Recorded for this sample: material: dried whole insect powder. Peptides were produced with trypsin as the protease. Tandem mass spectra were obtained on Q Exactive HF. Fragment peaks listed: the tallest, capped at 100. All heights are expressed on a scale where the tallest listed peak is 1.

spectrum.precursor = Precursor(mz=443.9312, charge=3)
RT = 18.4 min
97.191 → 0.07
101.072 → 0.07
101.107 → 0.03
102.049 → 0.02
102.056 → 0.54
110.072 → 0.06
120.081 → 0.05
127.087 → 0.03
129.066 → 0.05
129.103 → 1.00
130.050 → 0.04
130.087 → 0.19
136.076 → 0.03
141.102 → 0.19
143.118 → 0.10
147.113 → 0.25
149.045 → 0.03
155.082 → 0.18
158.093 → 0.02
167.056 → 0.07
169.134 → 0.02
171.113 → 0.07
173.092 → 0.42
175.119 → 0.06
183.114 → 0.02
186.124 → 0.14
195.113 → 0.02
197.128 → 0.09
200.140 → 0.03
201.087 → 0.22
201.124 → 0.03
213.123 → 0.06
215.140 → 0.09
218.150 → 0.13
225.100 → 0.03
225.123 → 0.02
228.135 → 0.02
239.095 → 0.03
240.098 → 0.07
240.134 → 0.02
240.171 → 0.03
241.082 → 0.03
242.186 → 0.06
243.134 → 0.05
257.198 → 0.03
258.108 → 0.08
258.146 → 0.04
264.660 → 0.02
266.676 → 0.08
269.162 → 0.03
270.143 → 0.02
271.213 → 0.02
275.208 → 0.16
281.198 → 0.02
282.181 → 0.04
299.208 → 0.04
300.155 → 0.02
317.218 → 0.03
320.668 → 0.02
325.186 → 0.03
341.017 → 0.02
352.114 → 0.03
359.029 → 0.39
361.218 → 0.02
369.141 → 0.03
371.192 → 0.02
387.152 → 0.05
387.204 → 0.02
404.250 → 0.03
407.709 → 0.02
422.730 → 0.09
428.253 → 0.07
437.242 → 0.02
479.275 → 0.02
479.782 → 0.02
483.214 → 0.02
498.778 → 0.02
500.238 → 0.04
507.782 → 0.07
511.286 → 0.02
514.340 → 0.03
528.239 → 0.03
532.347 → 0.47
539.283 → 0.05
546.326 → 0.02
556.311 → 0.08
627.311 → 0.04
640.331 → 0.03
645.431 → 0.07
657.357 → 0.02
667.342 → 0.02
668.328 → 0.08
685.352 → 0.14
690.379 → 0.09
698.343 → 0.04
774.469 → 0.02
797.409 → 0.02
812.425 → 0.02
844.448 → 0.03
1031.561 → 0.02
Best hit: [Carbamidomethyl]-KLEQEISGLKK
Estimated probability: 80%
Not ruled out: K[Carbamidomethyl]LEQEISGLKK - 5%
The peaks do not settle the modification site.
Neutral mass: 1328.772 Da
Ion assignments (best match): 101.072 (imm. Q), 101.107 (imm. K), 102.056 (imm. E), 129.103 (y1-H2O), 130.087 (y1-NH3), 141.102 (b2-H2O²⁺), 147.113 (y1), 186.124 (b1), 240.134 (ISG-H2O internal), 257.198 (y2-H2O), 258.146 (ISG internal), 266.676 (y5²⁺), 270.143 (b4-NH3²⁺), 271.213 (a2), 275.208 (y2), 281.198 (b2-H2O), 282.181 (b2-NH3), 299.208 (b2), 369.141 (EQE-H2O internal), 371.192 (LEQ internal), 387.152 (EQE internal), 428.253 (b3), 500.238 (LEQE internal), 507.782 (y9-NH3²⁺), 514.340 (y5-H2O), 532.347 (y5), 539.283 (b4-NH3), 556.311 (b4), 645.431 (y6), 657.357 (a5), 667.342 (b5-H2O), 668.328 (b5-NH3), 685.352 (b5), 774.469 (y7)